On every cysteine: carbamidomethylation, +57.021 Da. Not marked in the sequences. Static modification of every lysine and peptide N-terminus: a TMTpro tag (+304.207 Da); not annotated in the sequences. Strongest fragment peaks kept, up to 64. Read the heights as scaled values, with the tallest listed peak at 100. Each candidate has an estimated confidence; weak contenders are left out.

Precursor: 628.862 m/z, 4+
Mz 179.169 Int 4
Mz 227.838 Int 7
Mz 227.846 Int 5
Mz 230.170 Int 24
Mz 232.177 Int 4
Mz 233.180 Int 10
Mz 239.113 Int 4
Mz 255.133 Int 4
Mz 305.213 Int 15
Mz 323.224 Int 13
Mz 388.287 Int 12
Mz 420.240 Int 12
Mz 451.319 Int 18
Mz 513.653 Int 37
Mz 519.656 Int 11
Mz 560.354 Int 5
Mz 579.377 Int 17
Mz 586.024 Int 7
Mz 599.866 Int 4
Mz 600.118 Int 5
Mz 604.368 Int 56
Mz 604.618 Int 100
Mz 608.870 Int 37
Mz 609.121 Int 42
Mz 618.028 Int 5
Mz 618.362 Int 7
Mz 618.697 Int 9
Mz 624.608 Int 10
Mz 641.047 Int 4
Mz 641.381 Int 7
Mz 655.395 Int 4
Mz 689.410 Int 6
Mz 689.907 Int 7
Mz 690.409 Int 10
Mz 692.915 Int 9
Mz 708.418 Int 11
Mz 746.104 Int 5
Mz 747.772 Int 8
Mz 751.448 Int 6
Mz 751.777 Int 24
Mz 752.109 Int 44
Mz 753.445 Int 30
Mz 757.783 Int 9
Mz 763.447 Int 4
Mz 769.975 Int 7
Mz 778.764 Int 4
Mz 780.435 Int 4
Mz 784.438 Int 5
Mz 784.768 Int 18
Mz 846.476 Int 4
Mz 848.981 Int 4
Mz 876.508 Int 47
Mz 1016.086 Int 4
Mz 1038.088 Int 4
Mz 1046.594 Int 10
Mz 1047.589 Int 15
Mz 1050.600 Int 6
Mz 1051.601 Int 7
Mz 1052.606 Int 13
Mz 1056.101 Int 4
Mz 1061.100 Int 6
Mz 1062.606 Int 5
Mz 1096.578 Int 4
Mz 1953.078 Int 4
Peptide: DKGQKS[Phospho]PAEQK (99%)
Molecular formula: C82[13C]28H187N20[15N]8O34P
Calculated monoisotopic mass: 2511.4204 Da
Backbone bonds with an ion: 5 of 10
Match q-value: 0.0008
Protein: Ran-binding protein 3 (RANBP3, Q9H6Z4)
Position in protein: 22-32
Neutral mass: 2511.419 Da
Order taken from the database: K2-S6, P7-A8
Ions assigned: 451.319 y1+ +K, 579.377 y2+ +Q, 708.418 y3+ +E, 876.508 y5+ +PA, 420.240 b1+ +D, 690.409 y3-H2O+, 753.445 y8-H3PO4++, 1038.088 y10-H2O++, 769.975 b6-H3PO4++, 604.368 p-H3PO4++++, 624.608 p-NH3++++, 305.213 cleaved tag, 604.618 p-H3PO4++++ isotope

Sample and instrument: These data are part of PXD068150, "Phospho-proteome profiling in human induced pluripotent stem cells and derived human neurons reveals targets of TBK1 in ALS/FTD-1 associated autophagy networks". Species sampled: Homo sapiens. Protein cleavage by trypsin. Tandem mass spectra were obtained by HCD.